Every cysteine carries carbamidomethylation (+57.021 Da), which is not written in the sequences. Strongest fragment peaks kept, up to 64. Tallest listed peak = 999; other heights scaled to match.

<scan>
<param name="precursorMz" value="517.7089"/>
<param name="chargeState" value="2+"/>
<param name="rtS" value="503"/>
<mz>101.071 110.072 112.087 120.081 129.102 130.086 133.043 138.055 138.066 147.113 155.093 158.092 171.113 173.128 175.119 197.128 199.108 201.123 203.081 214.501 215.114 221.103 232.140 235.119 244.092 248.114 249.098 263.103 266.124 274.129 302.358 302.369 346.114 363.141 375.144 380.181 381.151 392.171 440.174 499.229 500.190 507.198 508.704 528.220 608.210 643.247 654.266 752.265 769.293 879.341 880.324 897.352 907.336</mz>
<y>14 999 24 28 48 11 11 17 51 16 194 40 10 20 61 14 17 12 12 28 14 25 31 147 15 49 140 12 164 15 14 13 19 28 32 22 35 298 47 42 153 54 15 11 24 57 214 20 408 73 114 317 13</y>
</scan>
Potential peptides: {"HQDFDCGR": 0.99}
Precursor mass error: -0.3 ppm
Cleavages seen: 7 of 7
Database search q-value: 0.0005
Neutral mass: 1033.403 Da
Assignments:
  101.071 imm Q
  110.072 imm H
  112.087 imm R-NH3
  120.081 imm F
  133.043 imm C(cam)
  158.092 y(1)-NH3
  175.119 y(1)
  215.114 y(2)-NH3
  232.140 y(2)
  244.092 int. QD
  248.114 b(2)-H2O
  249.098 b(2)-NH3
  263.103 int. DF
  266.124 b(2)
  363.141 b(3)-H2O
  375.144 y(3)-NH3
  381.151 b(3)
  392.171 y(3)
  440.174 y(7)-H2O^2+
  507.198 y(4)
  508.704 precursor-H2O^2+
  528.220 b(4)
  643.247 b(5)
  654.266 y(5)
  752.265 y(6)-NH3
  769.293 y(6)
  879.341 y(7)-H2O
  880.324 y(7)-NH3
  897.352 y(7)

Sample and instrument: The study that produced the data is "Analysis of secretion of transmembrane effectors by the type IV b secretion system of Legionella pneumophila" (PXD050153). Origin (species): Legionella pneumophila. The protease used was trypsin. These are HCD spectra acquired on Q Exactive.